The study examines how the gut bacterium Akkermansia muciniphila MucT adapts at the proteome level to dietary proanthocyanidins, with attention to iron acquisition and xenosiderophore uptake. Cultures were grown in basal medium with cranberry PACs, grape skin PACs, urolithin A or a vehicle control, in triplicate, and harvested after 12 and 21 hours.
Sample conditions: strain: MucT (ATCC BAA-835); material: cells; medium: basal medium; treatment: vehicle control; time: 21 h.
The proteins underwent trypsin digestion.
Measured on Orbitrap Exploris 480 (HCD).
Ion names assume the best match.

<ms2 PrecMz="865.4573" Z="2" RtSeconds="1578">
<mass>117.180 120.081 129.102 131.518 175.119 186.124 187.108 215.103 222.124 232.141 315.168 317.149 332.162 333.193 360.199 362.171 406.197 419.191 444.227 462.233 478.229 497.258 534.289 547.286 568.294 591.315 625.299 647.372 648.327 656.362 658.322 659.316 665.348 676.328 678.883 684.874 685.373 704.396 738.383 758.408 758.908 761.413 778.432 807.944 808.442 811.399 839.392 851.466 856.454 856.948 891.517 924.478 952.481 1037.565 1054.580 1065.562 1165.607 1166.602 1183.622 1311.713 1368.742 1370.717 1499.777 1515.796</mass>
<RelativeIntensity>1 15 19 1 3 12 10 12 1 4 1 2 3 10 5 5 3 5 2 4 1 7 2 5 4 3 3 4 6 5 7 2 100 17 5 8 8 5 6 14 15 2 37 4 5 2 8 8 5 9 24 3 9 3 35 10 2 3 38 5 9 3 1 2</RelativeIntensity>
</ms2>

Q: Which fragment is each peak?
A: [(175.119, "y1 +R"), (232.141, "y2 +G"), (360.199, "y3 +Q"), (497.258, "y4 +H"), (568.294, "y5 +A"), (665.348, "y6 +P"), (778.432, "y7 +L"), (891.517, "y8 +L"), (1054.580, "y9 +Y"), (1183.622, "y10 +E"), (1311.713, "y11 +K"), (656.362, "y11++"), (1368.742, "y12 +G"), (684.874, "y12++"), (1515.796, "y13 +F"), (758.408, "y13++"), (807.944, "y14++ +V"), (215.103, "b2 +DV"), (362.171, "b3 +F"), (419.191, "b4 +G"), (547.286, "b5 +K"), (676.328, "b6 +E"), (839.392, "b7 +Y"), (952.481, "b8 +L"), (1065.562, "b9 +L"), (1370.717, "b12 +PAH"), (648.327, "y6-NH3"), (1165.607, "y10-H2O"), (1166.602, "y10-NH3"), (658.322, "b6-H2O"), (187.108, "a2"), (811.399, "a7"), (924.478, "a8"), (1037.565, "a9"), (856.454, "precursor-H2O++"), (856.948, "precursor-NH3++"), (186.124, "GK internal"), (315.168, "GKE internal"), (333.193, "FGK internal"), (406.197, "EYL internal"), (462.233, "FGKE internal"), (478.229, "GKEY internal"), (534.289, "KEYL internal"), (120.081, "imm F"), (685.373, "y12++ isotope"), (758.908, "y13++ isotope"), (808.442, "y14++ isotope")]

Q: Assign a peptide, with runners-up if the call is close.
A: DVFGKEYLLPAHQGR
Conf.: 99%

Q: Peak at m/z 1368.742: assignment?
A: At m/z 1368.742 the ion is y12, which denotes the last 12 residues (GKEYLLPAHQGR), charge 1+.

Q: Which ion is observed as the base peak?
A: The ion observed at m/z 665.348 is y6. It represents the last 6 residues (PAHQGR), charge 1+.

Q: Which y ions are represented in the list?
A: y1, y2, y3, y4, y5, y6, y7, y8, y9, y10, y11, y12, y13 and y14.